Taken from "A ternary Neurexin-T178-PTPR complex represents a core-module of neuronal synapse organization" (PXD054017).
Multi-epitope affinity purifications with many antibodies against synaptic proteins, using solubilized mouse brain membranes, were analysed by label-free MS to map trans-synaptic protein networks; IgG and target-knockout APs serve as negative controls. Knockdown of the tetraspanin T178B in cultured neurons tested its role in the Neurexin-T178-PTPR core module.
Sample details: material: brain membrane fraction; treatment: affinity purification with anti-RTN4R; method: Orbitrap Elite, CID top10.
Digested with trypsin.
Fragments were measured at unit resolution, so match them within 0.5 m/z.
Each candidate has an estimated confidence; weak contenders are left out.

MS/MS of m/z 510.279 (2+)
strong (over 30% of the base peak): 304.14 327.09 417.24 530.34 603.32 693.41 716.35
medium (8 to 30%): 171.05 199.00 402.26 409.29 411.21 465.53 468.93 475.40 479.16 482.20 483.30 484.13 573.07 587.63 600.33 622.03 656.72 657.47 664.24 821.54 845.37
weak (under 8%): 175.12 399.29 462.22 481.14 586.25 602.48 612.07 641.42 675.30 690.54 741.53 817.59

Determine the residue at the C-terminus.
Residue: arginine (R).

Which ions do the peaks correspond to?
171.05: a_2; 175.12: y_1; 199.00: b_2; 304.14: y_2; 327.09: b_3; 399.29: y_3-H2O; 402.26: y_6-H2O^2+; 411.21: y_6^2+; 417.24: y_3; 586.25: b_5-NH3; 603.32: b_5; 675.30: y_5-H2O; 693.41: y_5; 716.35: b_6; 821.54: y_6; 845.37: b_7

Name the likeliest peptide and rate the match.
TPKEFLER
Confidence: 0.95

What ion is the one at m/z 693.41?
Identity of m/z 693.41: y_5 - the last 5 residues (EFLER), charge 1+.

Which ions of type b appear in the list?
b2, b3, b5, b6 and b7.

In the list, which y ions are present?
y1, y2, y3, y5 and y6.

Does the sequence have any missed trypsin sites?
Yes: after K3 (1 in all).